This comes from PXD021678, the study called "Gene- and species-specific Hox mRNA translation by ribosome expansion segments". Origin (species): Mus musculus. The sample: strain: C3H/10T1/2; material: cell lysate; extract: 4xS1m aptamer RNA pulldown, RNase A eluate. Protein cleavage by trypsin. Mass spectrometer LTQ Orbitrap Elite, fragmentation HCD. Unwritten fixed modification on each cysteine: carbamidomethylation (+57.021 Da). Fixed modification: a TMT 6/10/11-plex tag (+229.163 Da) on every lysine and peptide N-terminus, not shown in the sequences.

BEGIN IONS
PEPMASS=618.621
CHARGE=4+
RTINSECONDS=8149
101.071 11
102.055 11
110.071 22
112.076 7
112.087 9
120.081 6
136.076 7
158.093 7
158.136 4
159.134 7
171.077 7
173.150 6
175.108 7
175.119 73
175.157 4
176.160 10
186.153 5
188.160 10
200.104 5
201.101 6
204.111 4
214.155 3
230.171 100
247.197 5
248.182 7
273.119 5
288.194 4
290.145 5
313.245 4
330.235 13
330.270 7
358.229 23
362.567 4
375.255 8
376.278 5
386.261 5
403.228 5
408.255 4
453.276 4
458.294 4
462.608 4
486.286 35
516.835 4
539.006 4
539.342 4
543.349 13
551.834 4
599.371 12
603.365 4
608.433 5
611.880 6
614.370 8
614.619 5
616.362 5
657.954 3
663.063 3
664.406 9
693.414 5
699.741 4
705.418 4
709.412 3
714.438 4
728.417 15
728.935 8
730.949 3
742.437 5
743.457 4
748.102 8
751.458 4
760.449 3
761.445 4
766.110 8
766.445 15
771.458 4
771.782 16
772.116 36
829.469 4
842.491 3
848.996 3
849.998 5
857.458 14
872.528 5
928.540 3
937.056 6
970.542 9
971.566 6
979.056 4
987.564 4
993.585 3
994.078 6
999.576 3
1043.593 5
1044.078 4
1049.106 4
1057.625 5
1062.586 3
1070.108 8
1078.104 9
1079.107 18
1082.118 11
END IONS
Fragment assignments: {"y1": 175.119, "y2": 290.145, "y3": 403.228, "y8^2": 751.458, "y9^3": 539.006, "y10^2": 872.528, "y11^2": 937.056, "y12^2": 993.585, "y13^2": 1057.625, "y13^3": 705.418, "b1": 358.229, "b2": 486.286, "b3": 599.371, "b4": 728.417, "b5": 857.458, "b6": 970.542, "b7^2": 664.406, "b13^3": 766.445, "y1-17": 158.093, "y2-17": 273.119, "y4-17": 743.457, "y6-17": 999.576, "y11-17^2": 928.540, "y13-17^2": 1049.106, "a1": 330.235, "a2": 458.294, "p-17^4": 614.370, "int(QKLD)": 714.438, "int(KQQQ)": 742.437, "imm. Q": 101.071, "imm. E": 102.055, "imm. R-17": 112.087, "whole tag": 230.171, "y9^3 M+1": 539.342, "p-17^4 M+1": 614.619, "y12^2 M+1": 994.078}
Peptide call: QQLEELKQQQKLDR 99%
Chemical formula: C99[13C]12H190N27[15N]3O32 | Theoretical neutral mass: 2470.4476 Da | Share of listed intensity explained: 52% | Bonds covered: 10 of 13 | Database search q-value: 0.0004 | Protein: Guanine nucleotide-binding protein-like 3 (Gnl3, Q8CI11) | Location: 69-82 | Species: Mus musculus | Measured neutral mass: 2470.455 Da | Residues whose order the peaks leave open: Q8-K11